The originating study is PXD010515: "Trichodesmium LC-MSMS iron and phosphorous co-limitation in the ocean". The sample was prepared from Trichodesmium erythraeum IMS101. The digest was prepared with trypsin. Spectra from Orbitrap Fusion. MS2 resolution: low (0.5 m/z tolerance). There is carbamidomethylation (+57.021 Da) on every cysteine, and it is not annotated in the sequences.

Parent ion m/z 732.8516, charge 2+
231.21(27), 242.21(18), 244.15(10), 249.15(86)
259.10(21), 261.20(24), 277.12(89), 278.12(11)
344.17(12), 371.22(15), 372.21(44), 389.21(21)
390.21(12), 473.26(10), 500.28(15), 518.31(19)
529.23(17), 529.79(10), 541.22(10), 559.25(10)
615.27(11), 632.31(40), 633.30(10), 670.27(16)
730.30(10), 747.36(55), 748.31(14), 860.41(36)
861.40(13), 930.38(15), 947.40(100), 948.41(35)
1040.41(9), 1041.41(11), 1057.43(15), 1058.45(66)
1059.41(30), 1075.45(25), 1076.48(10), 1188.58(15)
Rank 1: EFIQSLDNEQNK 99%
Modified residues: none | Molecular formula: C62H97N17O24 | Explained intensity: 82% | Bonds covered: 8 of 11 | From protein: Uncharacterized protein (Tery_2341, Q112L3) | Position in protein: 156-167 | Precursor neutral mass: 1463.689 Da
Peak assignments: 244.15 [y2-17], 249.15 [a2], 259.10 [b2-18], 261.20 [y2], 277.12 [b2], 371.22 [y3-18], 372.21 [b3-18], 389.21 [y3], 390.21 [b3], 500.28 [b4-18 or y4-18], 518.31 [b4 or y4], 529.23 [y9-18^2], 615.27 [y5-17], 632.31 [y5], 633.30 [y5 isotope], 730.30 [y6-17], 747.36 [y6], 748.31 [y6 isotope], 860.41 [y7], 861.40 [y7 isotope], 930.38 [b8-17 or y8-17], 947.40 [y8], 948.41 [y8 isotope], 1057.43 [y9-18], 1058.45 [b9-18 or y9-17], 1075.45 [y9], 1188.58 [y10]